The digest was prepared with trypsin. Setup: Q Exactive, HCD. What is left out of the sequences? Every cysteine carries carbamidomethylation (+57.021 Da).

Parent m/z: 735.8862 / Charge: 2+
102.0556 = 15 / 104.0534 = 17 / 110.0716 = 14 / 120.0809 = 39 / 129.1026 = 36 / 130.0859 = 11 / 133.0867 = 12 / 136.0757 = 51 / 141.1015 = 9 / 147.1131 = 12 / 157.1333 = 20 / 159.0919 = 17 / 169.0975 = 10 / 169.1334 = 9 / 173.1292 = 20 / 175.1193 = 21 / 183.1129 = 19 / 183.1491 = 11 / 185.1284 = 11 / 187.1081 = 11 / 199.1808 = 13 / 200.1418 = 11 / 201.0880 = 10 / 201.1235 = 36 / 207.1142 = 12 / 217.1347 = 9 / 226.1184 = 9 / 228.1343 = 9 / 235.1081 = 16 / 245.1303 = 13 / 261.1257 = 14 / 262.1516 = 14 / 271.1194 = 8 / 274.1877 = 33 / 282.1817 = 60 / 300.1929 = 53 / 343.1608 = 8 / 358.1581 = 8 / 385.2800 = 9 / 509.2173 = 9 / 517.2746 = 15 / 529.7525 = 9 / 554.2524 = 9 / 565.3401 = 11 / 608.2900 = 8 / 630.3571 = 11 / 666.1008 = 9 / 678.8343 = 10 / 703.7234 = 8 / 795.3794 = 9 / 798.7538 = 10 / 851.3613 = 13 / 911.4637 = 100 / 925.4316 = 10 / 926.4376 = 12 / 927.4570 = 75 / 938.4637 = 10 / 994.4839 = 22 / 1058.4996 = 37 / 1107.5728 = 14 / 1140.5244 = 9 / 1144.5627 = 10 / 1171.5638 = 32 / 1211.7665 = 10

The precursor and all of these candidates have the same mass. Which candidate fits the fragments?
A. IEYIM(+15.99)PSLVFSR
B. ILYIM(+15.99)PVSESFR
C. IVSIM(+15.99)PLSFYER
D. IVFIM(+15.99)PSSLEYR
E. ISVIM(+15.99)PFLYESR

E, which is ISVIM(+15.99)PFLYESR. Ion matches (b and y): 2 for A, 1 for B, 6 for C, 1 for D and 8 for E.

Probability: 99%
Peak annotations: y1 (175.1193); y2 (262.1516); y4 (554.2524); y7 (911.4637); y8 (1058.4996); y8(2+) (529.7525); b2 (201.1235); b3 (300.1929); b2-H2O (183.1129); b3-H2O (282.1817); a2 (173.1292); internal-SV-H2O (169.0975); internal-SV (187.1081); internal-PF-CO (217.1347); internal-PF (245.1303); internal-IM(+15.99) (261.1257); E immonium (102.0556); M immonium (104.0534); F immonium (120.0809); Y immonium (136.0757)